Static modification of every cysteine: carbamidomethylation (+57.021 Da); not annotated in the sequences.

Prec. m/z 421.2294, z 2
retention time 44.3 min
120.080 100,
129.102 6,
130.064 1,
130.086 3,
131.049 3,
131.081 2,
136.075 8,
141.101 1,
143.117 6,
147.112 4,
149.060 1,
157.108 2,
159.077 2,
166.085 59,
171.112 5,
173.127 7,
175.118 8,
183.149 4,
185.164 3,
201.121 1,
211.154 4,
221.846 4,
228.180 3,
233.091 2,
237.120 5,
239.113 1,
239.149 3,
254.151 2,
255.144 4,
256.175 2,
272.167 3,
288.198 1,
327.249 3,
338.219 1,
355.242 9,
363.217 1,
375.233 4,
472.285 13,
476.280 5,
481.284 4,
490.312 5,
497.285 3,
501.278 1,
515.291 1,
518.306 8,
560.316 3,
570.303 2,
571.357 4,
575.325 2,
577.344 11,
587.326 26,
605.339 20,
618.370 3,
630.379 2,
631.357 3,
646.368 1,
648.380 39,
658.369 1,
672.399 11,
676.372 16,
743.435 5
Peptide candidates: {"RVVYSAF": "95%"}
Modified residues: none
Chemical formula: C40H60N10O10
Mass error: -6.1 ppm
Source protein: 116 kDa U5 small nuclear ribonucleoprotein component (Eftud2, O08810)
Precursor neutral mass: 840.444 Da
Order taken from the database: R1-V2
Peak labels: Imm-F 120.08 | internal SA-CO 131.08 | Imm-Y 136.08 | internal SA 159.08 | y_1 166.09 | a_2 228.18 | y_2 237.12 | b_2-NH3 239.15 | b_2 256.18 | a_3 327.25 | b_3-NH3 338.22 | b_3 355.24 | a_4 490.31 | b_4-NH3 501.28 | b_4 518.31 | a_5 577.34 | b_5-H2O 587.33 | b_5 605.34 | a_6 648.38 | b_6-H2O 658.37 | b_6 676.37

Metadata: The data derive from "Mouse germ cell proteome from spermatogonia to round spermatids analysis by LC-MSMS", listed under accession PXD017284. Sample species: Mus musculus. Sample conditions: material: male germ cells; fraction: fraction 4. Digestion of the proteins employed trypsin. Instrument: Q Exactive HF (fragmentation by HCD).